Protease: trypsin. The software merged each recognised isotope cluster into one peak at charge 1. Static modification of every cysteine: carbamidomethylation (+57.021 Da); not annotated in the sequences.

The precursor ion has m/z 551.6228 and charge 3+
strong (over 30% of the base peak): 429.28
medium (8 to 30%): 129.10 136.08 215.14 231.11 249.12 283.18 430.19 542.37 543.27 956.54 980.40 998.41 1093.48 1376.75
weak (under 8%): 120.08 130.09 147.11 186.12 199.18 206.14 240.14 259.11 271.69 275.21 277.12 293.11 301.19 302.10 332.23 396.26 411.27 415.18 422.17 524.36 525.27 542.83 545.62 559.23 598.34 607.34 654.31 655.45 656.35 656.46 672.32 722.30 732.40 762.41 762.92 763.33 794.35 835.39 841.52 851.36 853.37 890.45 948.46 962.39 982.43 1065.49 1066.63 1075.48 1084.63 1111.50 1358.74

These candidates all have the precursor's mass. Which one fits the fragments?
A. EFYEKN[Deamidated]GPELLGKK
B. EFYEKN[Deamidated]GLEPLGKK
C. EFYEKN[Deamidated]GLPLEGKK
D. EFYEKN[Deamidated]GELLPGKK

D fits best. The b and y ions that match come to 11 for A, 14 for B, 11 for C and 18 for D.

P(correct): 0.99
Annotation:
  147.11 y1
  275.21 y2
  332.23 y3
  429.28 y4
  215.14 y4²⁺
  542.37 y5
  271.69 y5²⁺
  655.45 y6
  841.52 y8
  956.54 y9
  1084.63 y10
  542.83 y10²⁺
  607.34 y11²⁺
  1376.75 y12
  762.41 y13²⁺
  277.12 b2
  998.41 b8
  1111.50 b9
  129.10 y1-H2O
  130.09 y1-NH3
  411.27 y4-H2O
  1066.63 y10-H2O
  598.34 y11-H2O²⁺
  1358.74 y12-H2O
  259.11 b2-H2O
  422.17 b3-H2O
  794.35 b6-H2O
  851.36 b7-H2O
  980.40 b8-H2O
  1093.48 b9-H2O
  249.12 a2
  545.62 parent-H2O³⁺
  186.12 int. GK
  283.18 int. PGK
  293.11 int. YE
  302.10 int. N[Deamidated]GE
  396.26 int. LPGK
  415.18 int. N[Deamidated]GEL
  430.19 int. EKN[Deamidated]G
  120.08 imm. F
  136.08 imm. Y